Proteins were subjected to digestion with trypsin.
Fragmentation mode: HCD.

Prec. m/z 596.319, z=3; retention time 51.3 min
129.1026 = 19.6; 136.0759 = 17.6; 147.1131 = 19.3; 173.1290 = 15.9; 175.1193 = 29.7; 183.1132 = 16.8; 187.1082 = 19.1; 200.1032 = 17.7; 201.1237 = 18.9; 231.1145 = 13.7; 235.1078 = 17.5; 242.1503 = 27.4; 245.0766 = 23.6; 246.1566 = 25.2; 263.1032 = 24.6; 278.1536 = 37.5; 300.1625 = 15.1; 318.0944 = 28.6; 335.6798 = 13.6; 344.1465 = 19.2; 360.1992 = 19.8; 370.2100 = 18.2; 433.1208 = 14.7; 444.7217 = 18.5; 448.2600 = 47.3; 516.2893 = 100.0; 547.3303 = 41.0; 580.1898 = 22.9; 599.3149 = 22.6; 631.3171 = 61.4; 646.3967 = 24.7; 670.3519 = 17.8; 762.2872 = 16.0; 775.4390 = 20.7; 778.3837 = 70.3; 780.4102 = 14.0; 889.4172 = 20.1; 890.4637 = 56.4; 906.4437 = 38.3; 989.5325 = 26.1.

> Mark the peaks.
y(1)-H2O	129.10
y(1)	147.11
b(2)	242.15
y(2)	278.15
int. VDE	344.15
b(3)	370.21
y(4)	448.26
y(5)	547.33
b(5)	599.31
y(6)	646.40
b(6)	670.35
y(7)	775.44
y(8)	890.46
y(9)	989.53

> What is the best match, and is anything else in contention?
LQQTQAQVDEVVGIMK
ID confidence: very high
Probably co-isolated: FDSDDVTVQFDGVNAR [z=3] - y(1) 175.12, y(2) 246.16, b(2) 263.10, y(3) 360.20, y(5) 516.29, b(5) 580.19, y(6) 631.32, y(7) 778.38, y(8) 906.44